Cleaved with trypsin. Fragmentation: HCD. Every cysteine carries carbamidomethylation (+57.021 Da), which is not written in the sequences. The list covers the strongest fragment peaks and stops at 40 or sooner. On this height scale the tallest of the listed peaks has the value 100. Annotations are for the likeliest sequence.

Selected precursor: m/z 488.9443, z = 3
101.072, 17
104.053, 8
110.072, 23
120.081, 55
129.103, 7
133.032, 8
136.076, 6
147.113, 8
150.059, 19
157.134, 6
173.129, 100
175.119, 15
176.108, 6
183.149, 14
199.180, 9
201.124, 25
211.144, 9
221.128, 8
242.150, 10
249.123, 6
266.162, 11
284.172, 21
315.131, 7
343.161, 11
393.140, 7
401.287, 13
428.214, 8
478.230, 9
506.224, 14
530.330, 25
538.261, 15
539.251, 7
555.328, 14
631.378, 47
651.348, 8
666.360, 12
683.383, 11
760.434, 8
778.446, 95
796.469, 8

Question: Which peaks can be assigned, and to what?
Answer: y1 +K 147.113, y2 +H 284.172, y5 +SAI 555.328, y6 +Q 683.383, y7 +L 796.469, b3 +QDA 315.131, b4 +L 428.214, y1-H2O 129.103, y2-H2O 266.162, y6-NH3 666.360, b5-H2O 538.261, b5-NH3 539.251, b6-H2O 651.348, a1 101.072, imm(H) 110.072

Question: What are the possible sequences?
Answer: QDALQLLQSAIHK [secure]